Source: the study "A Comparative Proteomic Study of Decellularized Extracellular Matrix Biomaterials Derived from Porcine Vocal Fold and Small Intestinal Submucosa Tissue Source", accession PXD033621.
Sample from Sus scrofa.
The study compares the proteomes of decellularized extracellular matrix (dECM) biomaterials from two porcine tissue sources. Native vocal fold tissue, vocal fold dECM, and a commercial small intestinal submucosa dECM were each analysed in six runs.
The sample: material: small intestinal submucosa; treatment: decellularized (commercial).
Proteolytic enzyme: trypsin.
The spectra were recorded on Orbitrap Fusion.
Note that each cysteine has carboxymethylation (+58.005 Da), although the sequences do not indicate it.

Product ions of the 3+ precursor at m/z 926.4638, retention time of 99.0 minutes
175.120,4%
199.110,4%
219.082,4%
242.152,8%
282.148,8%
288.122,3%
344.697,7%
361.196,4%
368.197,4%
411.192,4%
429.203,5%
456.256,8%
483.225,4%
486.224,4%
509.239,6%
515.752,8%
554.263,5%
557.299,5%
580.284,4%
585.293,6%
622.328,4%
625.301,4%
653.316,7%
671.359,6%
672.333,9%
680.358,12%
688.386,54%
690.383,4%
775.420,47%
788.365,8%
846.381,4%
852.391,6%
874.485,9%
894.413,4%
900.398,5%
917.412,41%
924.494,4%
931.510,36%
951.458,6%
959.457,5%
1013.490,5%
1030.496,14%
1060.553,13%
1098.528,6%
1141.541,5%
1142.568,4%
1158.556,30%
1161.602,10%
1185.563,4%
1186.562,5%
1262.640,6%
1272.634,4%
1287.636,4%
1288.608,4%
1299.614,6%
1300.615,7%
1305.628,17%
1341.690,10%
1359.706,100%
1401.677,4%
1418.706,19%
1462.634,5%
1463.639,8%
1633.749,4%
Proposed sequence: APGNVDAYEIQFIPTTEGVSPPFTAR
Match confidence: near certain, 98%
Formula: C126H189N31O40 | Bond coverage: 16 of 25 | Residues the ladder does not order: A1-D6, P21-A25
Annotation: 175.12 -> y1, 688.39 -> y6, 344.70 -> y6++, 775.42 -> y7, 874.49 -> y8, 931.51 -> y9, 1060.55 -> y10, 1161.60 -> y11, 1262.64 -> y12, 1359.71 -> y13, 680.36 -> y13++, 554.26 -> b6, 625.30 -> b7, 788.37 -> b8, 917.41 -> b9, 1030.50 -> b10, 1158.56 -> b11, 1305.63 -> b12, 1418.71 -> b13, 671.36 -> y6-NH3, 1341.69 -> y13-H2O, 1288.61 -> b12-NH3, 1401.68 -> b13-NH3, 199.11 -> int(PT), 242.15 -> int(IQ), 282.15 -> int(SPP), 288.12 -> int(TEG), 368.20 -> int(PGNV), 429.20 -> int(PTTE), 483.23 -> int(PGNVD), 486.22 -> int(PTTEG), 585.29 -> int(PTTEGV)